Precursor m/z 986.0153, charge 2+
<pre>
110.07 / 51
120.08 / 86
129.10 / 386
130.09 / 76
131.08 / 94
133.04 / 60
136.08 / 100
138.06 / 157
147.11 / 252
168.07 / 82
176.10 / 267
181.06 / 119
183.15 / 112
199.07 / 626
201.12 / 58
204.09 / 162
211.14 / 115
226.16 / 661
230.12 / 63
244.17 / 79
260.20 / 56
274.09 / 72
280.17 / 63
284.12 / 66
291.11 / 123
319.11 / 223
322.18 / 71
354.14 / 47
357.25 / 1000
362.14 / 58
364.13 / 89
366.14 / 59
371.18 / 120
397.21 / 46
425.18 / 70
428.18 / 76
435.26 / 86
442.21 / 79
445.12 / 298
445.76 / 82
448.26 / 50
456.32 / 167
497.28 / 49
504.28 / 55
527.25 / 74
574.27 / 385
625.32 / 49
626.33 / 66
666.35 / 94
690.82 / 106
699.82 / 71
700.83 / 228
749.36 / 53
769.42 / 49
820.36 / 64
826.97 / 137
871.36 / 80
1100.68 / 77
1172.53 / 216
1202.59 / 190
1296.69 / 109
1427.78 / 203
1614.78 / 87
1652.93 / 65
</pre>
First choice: (cam)-TC(cam)PKPDDLPFSTVVPLK
Confidence: 35%
Competing matches: none of these (65%)
Fragment assignments:
mz,ion
120.08,F immonium
129.10,y1-H2O
130.09,y1-NH3
131.08,a1
133.04,C(cam) immonium
147.11,y1
260.20,y2
291.11,a2
319.11,b2
357.25,y3
456.32,y4
666.35,internal PKPDDL
699.82,b12-H2O(2+)
749.36,b13-H2O(2+)
826.97,y15(2+)
871.36,b7
1100.68,y10
1427.78,y13
1614.78,b14
1652.93,y15

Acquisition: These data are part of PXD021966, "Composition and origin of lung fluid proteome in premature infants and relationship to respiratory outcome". The sample was sourced from Homo sapiens. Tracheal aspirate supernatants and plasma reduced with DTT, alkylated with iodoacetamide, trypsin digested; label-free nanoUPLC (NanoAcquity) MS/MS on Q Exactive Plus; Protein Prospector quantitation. Enzyme used for proteolysis: trypsin. Fragmentation technique: HCD.